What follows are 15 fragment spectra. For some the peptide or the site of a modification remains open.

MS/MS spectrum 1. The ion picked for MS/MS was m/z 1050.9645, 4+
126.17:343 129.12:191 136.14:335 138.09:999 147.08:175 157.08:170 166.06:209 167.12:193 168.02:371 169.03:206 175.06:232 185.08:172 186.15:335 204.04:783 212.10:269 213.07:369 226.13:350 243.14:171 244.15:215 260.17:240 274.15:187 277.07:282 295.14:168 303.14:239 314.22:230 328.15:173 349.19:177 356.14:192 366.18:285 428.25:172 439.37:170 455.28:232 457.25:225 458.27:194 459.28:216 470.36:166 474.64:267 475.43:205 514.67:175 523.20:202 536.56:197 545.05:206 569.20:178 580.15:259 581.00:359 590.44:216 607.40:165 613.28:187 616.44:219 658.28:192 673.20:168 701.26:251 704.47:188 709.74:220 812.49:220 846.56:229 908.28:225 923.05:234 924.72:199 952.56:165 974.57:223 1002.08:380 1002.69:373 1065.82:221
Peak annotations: none
Interpretation: no confident match

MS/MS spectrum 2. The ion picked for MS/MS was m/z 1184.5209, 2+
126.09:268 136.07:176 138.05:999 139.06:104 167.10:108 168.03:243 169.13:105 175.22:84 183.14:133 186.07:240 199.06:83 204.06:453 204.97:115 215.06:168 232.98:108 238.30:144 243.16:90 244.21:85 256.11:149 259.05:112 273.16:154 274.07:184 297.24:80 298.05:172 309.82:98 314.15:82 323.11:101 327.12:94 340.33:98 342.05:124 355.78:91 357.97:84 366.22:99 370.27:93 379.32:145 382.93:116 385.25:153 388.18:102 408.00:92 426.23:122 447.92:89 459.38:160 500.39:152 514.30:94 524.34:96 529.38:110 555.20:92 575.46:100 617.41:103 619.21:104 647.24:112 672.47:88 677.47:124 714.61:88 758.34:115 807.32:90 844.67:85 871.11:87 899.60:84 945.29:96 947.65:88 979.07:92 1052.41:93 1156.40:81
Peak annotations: none
Interpretation: unidentified

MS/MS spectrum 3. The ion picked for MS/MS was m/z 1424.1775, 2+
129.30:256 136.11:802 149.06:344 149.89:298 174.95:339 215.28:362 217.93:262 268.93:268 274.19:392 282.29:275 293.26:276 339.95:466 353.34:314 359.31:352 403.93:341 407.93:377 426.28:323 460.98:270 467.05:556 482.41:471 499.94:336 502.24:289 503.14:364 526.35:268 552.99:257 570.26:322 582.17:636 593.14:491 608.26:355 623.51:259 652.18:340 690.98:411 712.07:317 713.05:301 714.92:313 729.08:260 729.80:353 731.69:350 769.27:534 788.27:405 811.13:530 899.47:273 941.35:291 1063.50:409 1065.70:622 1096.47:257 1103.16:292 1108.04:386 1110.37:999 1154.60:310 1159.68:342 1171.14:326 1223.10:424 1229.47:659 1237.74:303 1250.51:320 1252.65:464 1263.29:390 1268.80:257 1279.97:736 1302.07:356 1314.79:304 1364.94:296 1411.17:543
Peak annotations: none
Interpretation: unidentified

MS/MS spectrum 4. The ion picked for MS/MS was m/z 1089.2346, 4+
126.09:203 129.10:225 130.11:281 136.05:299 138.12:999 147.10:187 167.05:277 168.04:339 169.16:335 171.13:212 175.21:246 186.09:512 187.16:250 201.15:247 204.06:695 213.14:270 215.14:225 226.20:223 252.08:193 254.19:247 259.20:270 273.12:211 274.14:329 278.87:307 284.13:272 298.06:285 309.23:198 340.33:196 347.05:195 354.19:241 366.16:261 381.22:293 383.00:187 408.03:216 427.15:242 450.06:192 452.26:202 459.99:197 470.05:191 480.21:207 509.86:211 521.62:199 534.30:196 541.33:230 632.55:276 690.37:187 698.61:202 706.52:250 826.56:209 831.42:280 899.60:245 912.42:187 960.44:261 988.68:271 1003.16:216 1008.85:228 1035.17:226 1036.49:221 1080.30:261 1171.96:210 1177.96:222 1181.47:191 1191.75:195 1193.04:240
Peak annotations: none
Interpretation: unknown

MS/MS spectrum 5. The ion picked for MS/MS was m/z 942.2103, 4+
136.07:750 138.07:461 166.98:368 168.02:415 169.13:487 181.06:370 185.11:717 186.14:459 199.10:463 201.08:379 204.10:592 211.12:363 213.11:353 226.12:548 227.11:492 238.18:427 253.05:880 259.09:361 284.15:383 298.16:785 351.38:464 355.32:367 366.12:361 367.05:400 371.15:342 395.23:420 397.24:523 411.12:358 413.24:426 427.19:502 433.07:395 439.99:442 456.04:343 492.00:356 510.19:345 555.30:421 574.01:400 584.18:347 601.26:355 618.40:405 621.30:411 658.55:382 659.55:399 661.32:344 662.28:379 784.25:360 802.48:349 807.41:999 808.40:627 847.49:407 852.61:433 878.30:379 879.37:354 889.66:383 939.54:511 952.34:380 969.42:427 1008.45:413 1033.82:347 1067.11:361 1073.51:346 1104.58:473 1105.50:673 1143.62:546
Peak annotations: none
Interpretation: none found

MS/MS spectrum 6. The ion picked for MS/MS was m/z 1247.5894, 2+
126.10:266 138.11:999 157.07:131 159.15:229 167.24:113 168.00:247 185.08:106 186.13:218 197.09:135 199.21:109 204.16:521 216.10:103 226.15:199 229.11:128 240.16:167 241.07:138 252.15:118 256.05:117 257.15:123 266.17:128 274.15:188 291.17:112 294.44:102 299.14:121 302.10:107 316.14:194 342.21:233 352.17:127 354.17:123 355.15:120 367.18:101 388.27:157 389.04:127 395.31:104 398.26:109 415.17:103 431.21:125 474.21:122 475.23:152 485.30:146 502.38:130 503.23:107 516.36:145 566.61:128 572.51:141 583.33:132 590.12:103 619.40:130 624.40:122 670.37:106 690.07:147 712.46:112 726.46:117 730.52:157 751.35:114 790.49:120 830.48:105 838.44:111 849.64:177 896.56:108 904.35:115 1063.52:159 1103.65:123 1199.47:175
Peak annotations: none
Interpretation: not identified

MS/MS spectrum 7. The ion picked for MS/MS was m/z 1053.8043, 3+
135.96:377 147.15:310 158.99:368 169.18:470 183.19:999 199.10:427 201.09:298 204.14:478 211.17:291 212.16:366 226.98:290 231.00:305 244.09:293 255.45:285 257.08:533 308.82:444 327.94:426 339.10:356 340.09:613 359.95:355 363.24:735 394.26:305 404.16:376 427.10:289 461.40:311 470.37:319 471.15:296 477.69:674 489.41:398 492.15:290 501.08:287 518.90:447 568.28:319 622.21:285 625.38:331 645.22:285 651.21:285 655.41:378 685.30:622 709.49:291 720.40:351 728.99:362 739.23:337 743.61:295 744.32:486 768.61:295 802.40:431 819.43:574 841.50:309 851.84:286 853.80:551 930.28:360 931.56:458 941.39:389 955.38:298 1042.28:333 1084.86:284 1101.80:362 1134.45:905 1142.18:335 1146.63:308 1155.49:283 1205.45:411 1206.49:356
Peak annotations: none
Interpretation: no reliable match

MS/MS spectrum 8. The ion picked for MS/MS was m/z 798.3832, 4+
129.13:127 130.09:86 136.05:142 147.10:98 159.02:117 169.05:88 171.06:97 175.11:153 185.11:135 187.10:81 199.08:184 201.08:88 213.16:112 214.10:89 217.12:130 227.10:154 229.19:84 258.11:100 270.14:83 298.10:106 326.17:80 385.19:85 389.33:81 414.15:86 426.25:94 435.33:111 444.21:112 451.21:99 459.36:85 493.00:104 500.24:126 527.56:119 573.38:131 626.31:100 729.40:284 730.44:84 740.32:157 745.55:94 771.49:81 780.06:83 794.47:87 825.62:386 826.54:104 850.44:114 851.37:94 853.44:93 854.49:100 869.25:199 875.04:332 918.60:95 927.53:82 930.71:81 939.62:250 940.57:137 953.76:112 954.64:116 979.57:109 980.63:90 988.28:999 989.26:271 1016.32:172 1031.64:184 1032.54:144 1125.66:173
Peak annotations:
y1 +R	175.11
y4 +VLG	444.21
y5 +E	573.38
y7 +GV	729.40
y11	1125.66
y16 2+	825.62
y17 2+ +V	875.04
y18 2+ +E	939.62
y19 2+ +P	988.28
y20 2+ +S	1031.64
b6	740.32
b7 +E	869.25
b7 2+	435.33
b8 +M(+15.99)	1016.32
b13 2+	771.49
b4-H3PO4	414.15
a1	129.13
y7 M+1	730.44
Interpretation: RGS(+79.97)MNNEM(+15.99)LSPEVGPVRDPLADGVEVLGR
Estimated confidence: very strong
Precursor mass error: +2.8 ppm
Cleavages seen: 13 of 28

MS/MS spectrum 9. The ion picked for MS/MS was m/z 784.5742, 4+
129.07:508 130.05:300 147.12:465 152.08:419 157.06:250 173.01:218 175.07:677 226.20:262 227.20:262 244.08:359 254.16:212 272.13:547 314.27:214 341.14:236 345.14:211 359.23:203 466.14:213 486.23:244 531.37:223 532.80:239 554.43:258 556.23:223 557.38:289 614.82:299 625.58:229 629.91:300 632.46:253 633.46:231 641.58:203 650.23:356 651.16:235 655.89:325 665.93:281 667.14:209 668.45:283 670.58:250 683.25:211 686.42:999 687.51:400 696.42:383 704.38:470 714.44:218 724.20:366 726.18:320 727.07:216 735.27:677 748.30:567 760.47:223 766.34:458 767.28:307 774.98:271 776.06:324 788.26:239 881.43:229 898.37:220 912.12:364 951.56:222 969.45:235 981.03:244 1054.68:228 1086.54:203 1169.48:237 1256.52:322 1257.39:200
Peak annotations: none
Interpretation: unknown

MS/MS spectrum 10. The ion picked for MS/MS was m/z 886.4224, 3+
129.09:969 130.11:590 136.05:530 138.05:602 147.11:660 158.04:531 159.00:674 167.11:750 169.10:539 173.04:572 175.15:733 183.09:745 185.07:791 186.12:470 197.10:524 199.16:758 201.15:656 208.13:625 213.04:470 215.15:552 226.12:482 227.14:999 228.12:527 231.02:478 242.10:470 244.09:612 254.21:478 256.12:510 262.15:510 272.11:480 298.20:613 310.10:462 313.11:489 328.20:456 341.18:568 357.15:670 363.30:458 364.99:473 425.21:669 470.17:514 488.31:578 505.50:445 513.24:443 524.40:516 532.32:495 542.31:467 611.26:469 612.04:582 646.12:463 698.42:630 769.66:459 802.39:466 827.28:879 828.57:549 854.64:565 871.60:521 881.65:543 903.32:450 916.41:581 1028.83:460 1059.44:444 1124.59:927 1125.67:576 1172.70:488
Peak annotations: none
Interpretation: unassigned

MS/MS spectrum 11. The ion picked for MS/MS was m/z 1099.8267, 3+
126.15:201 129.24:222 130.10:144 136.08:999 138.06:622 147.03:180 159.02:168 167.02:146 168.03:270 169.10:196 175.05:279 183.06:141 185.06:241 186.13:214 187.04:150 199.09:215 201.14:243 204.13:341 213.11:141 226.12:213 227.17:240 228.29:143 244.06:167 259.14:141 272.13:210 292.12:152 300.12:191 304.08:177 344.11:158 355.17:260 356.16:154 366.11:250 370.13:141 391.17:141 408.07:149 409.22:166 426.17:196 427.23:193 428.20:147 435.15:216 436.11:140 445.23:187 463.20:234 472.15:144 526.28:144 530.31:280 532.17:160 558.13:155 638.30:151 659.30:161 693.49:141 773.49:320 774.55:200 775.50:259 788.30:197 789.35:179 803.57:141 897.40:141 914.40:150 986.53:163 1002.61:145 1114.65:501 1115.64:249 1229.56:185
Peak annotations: none
Interpretation: no peptide assigned

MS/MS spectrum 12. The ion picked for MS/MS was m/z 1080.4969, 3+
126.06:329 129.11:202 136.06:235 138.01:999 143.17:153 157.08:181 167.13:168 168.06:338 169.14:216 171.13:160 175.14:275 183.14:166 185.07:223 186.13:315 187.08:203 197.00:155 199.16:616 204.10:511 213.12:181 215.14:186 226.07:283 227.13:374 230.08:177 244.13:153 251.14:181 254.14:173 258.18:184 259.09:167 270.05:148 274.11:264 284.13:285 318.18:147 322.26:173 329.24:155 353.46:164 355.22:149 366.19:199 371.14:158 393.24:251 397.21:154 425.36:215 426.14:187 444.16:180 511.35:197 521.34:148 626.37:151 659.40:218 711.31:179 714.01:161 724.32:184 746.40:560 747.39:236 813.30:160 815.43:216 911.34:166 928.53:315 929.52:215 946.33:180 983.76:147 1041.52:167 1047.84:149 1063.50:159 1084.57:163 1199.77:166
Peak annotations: none
Interpretation: unassigned

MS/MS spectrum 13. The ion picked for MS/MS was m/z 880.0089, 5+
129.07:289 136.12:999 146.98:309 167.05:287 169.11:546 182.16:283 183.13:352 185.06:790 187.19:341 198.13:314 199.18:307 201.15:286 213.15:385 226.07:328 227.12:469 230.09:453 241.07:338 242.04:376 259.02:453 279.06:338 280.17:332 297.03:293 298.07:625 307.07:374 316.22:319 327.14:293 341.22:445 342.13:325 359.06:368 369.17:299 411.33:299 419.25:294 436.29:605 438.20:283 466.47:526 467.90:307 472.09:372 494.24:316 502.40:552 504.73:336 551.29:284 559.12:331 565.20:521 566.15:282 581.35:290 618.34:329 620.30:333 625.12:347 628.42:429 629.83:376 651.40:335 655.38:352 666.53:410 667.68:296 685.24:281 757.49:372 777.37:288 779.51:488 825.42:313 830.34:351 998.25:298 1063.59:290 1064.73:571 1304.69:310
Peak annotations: none
Interpretation: not identified

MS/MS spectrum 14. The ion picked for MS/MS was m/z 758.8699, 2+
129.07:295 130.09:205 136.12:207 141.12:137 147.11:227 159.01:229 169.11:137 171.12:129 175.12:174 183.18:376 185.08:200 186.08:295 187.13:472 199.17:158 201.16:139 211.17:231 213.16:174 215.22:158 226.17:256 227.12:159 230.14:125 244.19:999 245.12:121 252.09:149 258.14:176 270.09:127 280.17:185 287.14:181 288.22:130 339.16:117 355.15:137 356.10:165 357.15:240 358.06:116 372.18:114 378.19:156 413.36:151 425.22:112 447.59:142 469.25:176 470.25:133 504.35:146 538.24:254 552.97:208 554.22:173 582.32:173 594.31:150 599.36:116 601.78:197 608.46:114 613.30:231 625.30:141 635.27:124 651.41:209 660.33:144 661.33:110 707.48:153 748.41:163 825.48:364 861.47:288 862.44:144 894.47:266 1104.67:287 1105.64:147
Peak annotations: none
Interpretation: no peptide assigned

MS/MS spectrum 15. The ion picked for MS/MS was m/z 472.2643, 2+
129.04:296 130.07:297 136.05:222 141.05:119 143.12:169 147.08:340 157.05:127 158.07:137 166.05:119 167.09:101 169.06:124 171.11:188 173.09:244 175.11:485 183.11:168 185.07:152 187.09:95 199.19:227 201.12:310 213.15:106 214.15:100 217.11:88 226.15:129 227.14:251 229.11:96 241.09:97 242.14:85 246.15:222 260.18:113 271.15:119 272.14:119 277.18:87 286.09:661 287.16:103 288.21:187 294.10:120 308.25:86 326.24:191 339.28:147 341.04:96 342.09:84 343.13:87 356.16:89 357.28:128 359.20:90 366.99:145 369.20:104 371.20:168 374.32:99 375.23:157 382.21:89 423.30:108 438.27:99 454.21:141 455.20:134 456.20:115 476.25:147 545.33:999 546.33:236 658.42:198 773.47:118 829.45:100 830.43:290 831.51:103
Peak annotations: none
Interpretation: unknown

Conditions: The sample analysed here came from Mus musculus. Tandem mass spectra were obtained on Orbitrap Fusion Lumos. Low-resolution MS/MS; allow 0.5 m/z on fragment masses.